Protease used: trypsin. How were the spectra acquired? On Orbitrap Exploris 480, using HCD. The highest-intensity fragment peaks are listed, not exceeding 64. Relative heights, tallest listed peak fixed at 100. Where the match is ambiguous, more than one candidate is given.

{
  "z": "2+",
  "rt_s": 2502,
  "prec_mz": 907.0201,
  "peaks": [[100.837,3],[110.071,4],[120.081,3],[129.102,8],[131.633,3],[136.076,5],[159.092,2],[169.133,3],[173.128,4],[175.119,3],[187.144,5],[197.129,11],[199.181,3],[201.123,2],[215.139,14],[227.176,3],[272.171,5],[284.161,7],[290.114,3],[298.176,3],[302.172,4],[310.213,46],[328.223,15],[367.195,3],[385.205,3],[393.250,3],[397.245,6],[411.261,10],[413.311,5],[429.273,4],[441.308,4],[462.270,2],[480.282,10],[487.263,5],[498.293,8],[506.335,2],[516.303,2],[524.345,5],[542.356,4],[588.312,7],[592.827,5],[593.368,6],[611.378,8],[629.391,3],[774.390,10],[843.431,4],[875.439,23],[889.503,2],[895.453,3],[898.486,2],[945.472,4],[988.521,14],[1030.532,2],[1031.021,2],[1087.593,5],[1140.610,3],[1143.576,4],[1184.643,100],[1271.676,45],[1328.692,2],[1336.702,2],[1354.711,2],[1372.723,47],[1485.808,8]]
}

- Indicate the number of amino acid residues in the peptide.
  Length: 17 residues.

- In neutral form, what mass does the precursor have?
  Result 1812.026 Da; calc: (m/z − 1.00728) × 2.

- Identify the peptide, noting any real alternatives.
  1) LTLLTSPVITWTGGTPR (confidence 0.99)

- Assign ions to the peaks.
  175.12: y1
272.17: y2
487.26: y5
588.31: y6
774.39: y7
875.44: y8
988.52: y9
1087.59: y10
1184.64: y11
592.83: y11(2+)
1271.68: y12
1372.72: y13
1485.81: y14
215.14: b2
328.22: b3
441.31: b4
542.36: b5
629.39: b6
1354.71: y13-18
197.13: b2-18
310.21: b3-18
524.35: b5-18
611.38: b6-18
187.14: a2
413.31: a4
199.18: internal LL-28
227.18: internal LL
284.16: internal SPV
302.17: internal LTS
397.25: internal SPVI
411.26: internal PVIT
429.27: internal TLLT
159.09: imm W

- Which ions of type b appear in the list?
  b2, b3, b4, b5 and b6.

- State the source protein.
  Uncharacterized protein (Amuc_1969, B2UNR6), residues 225 to 241.